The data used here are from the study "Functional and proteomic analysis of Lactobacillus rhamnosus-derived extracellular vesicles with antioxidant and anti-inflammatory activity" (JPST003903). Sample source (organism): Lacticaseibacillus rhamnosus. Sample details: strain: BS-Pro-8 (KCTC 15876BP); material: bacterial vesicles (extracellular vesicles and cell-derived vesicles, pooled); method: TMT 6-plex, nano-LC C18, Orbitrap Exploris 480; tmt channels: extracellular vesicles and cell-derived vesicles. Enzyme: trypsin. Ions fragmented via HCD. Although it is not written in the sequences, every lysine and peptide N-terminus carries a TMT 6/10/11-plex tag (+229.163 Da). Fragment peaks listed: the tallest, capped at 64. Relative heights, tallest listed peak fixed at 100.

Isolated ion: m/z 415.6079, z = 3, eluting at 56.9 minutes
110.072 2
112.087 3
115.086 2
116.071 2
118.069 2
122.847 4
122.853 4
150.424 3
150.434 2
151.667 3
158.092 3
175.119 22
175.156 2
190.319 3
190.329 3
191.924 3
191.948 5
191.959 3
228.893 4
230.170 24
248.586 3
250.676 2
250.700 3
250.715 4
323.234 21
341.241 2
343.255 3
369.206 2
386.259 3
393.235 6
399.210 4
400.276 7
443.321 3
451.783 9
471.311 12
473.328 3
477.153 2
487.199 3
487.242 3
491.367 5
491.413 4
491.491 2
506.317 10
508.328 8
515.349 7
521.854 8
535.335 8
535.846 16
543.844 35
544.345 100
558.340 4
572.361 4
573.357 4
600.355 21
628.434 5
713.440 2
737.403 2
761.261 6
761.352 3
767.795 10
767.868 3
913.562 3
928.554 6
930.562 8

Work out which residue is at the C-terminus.
R (arginine).

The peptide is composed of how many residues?
Peptide length = 7 residues.

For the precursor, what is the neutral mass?
Take the m/z, subtract 1.00728, multiply what remains by 3, and you get 1243.802 Da.

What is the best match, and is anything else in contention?
LGAELKR
Confidence: 99%
Runners-up: -

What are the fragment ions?
imm(R-NH3)	112.087
y1-NH3	158.092
y1	175.119
whole tag	230.170
y3 2+	323.234
b1	343.255
b2	400.276
a3	443.321
y6 2+	451.783
b3	471.311
y2-NH3	515.349
a4	572.361
b4	600.355
y3-NH3	628.434
b5	713.440